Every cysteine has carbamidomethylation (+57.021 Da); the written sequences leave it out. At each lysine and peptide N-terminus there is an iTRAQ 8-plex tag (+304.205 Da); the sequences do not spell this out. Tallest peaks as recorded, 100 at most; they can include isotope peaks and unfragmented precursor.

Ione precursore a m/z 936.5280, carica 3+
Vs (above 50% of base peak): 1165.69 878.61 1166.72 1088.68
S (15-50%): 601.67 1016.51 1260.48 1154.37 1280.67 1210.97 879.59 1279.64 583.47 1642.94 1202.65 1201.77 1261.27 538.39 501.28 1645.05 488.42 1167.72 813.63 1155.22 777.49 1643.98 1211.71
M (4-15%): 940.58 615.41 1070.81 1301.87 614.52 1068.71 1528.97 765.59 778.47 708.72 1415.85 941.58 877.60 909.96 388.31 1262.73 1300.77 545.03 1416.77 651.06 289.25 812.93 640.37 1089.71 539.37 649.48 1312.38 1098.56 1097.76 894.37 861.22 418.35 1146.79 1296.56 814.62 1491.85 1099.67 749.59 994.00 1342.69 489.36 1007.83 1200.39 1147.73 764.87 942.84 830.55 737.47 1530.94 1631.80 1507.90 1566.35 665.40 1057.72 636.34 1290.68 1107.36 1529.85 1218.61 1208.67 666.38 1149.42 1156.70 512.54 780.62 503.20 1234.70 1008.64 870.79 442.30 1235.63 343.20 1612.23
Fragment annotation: 289.25 (y2); 388.31 (y3); 501.28 (y4); 614.52 (y5); 777.49 (y6); 940.58 (y7); 1068.71 (y8); 1165.69 (y9); 583.47 (y9^2+); 1279.64 (y10); 640.37 (y10^2+); 1507.90 (y12); 418.35 (b1); 636.34 (b3); 749.59 (b4); 878.61 (b5); 488.42 (b6^2+); 1088.68 (b7); 545.03 (b7^2+); 1201.77 (b8); 601.67 (b8^2+); 1300.77 (b9); 651.06 (b9^2+); 1415.85 (b10); 708.72 (b10^2+); 1528.97 (b11); 1642.94 (b12); 1016.51 (b15^2+); 1097.76 (b16^2+); 1154.37 (b17^2+); 1210.97 (b18^2+); 1260.48 (b19^2+); 1262.73 (y10-17); 879.59 (b5 isotope); 1089.71 (b7 isotope); 1166.72 (y9 isotope); 1416.77 (b10 isotope); 1529.85 (b11 isotope); 1643.98 (b12 isotope)
Sequence: IAM(ox)LEPLIVDLNPQYYLLVNR
Certainty: 99%
Could also be: none close
Formula: C123[13C]7H211N30[15N]O35S; Precursor mass error: +0.4 ppm; Share of listed intensity explained: 62%; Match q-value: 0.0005; Source protein: KIF-binding protein (Kifbp, G3V614); Precursor neutral mass: 2806.562 Da; Stretches of unproven order: A2-M3, N20-R21

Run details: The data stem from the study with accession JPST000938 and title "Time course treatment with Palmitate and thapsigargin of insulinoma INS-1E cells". The sample was obtained from Rattus rattus. Recorded for this sample: material: INS-1E insulinoma cells; strain: INS-1E. The digest was prepared with trypsin. The peptide ions were fragmented by CID; the mass spectrometer was LTQ Orbitrap Velos. The fragment scans are low resolution (about ±0.5 m/z).